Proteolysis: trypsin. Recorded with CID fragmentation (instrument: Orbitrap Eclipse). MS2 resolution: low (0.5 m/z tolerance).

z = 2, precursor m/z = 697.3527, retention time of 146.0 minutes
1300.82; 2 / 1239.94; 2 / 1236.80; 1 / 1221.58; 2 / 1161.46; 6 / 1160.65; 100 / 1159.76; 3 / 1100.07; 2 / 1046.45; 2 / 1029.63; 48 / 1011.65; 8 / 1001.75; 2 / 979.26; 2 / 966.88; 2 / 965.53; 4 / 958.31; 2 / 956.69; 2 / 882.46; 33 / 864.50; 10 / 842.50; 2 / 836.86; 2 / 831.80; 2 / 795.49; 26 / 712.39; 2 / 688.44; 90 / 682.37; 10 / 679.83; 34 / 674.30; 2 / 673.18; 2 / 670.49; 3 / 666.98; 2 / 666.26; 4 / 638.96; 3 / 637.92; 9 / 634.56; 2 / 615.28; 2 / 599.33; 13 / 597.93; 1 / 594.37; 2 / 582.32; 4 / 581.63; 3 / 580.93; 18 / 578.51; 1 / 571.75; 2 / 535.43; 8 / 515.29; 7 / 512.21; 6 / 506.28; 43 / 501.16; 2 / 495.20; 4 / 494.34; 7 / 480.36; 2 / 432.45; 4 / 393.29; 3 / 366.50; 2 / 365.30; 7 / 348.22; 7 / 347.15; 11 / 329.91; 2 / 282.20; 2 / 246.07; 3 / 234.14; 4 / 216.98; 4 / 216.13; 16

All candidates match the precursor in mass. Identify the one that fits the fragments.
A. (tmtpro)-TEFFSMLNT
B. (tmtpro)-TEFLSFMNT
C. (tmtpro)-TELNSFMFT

B, peptide (tmtpro)-TEFLSFMNT.

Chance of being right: 0.99
Ion assignments:
- 216.13: y2-H2O
- 234.14: y2
- 347.15: y3-H2O
- 365.30: y3
- 494.34: y4-H2O
- 512.21: y4
- 535.43: b2
- 582.32: y5-NH3
- 599.33: y5
- 682.37: b3
- 688.44: prec-H2O 2+
- 795.49: b4
- 842.50: y7-NH3
- 864.50: b5-H2O
- 882.46: b5
- 1011.65: b6-H2O
- 1029.63: b6
- 1160.65: b7
- 1161.46: b7 isotope